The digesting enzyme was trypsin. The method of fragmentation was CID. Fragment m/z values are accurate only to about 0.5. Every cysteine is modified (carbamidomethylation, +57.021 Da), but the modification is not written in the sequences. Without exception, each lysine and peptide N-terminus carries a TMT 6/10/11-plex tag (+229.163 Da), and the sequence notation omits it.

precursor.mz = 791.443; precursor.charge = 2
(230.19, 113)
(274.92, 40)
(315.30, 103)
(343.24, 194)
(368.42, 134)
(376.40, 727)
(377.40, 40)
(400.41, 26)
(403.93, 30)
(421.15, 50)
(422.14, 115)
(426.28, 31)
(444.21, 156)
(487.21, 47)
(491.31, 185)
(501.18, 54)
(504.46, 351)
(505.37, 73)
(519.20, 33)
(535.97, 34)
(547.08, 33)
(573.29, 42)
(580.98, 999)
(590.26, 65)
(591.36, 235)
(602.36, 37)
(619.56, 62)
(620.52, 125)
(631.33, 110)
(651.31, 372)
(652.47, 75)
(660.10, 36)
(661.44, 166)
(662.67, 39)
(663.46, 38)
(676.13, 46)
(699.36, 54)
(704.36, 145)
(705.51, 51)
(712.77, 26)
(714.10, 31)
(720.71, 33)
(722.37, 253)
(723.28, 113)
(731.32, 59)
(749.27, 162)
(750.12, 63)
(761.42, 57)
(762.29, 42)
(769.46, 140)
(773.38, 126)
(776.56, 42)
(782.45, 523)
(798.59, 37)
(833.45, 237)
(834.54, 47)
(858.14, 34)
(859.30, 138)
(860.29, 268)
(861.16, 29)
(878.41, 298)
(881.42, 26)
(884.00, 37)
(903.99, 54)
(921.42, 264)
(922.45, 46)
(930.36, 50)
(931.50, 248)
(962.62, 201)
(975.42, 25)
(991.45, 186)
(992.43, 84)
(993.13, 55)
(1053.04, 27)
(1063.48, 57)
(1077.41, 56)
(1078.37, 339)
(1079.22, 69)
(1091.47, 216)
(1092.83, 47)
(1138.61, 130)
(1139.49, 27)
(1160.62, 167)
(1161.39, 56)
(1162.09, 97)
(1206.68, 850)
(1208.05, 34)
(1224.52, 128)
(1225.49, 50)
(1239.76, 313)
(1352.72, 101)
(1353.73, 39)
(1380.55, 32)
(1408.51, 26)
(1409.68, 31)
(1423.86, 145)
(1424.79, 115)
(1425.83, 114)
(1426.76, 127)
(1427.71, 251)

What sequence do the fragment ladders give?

A precursor at m/z 791.443 with charge 2+ means a neutral mass of 1580.871 Da.

y-ion ladder, read starting at the C-terminus, from H2O plus a proton (19.018):
y1 376.40: +357.38 = K(+229.16)
y2 491.31: +114.91 = D
y4 749.27: +257.96 = possibly E + E
y5 878.41: +129.14 = E
y6 991.45: +113.04 = L/I
y7 1138.61: +147.16 = F
y8 1239.76: +101.15 = T
Intact peptide (MH+) less the final y ion: 342.12 = L/I with the terminal +229.16

The b series goes from the N-terminus, and its starting value is a proton (1.007):
b1 343.24: +342.23 = L/I with the terminal +229.16
b2 444.21: +100.97 = T
b3 591.36: +147.15 = F
b4 704.36: +113.00 = L/I
b5 833.45: +129.09 = E
b6 962.62: +129.17 = E
b7 1091.47: +128.85 = E
b8 1206.68: +115.21 = D
Step from the final b ion to the whole peptide (MH+ - H2O): 357.19 = K(+229.16)

Assigned peptide LTFLEEEDK, theoretical mass 1580.870 Da. These steps cannot tell L from I.

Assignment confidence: secure, 99%
What each peak is: 315.30 -> a1; 343.24 -> b1; 376.40 -> y1; 377.40 -> y1 M+1; 426.28 -> b2-H2O; 444.21 -> b2; 491.31 -> y2; 573.29 -> b3-H2O; 591.36 -> b3; 602.36 -> y3-H2O; 620.52 -> y3 or y8^2+; 704.36 -> b4; 705.51 -> b4 M+1; 731.32 -> y4-H2O; 749.27 -> y4; 750.12 -> y4 M+1; 782.45 -> prec-H2O^2+; 833.45 -> b5; 834.54 -> b5 M+1; 878.41 -> y5; 962.62 -> b6; 991.45 -> y6; 992.43 -> y6 M+1; 1091.47 -> b7; 1138.61 -> y7; 1139.49 -> y7 M+1; 1206.68 -> b8; 1239.76 -> y8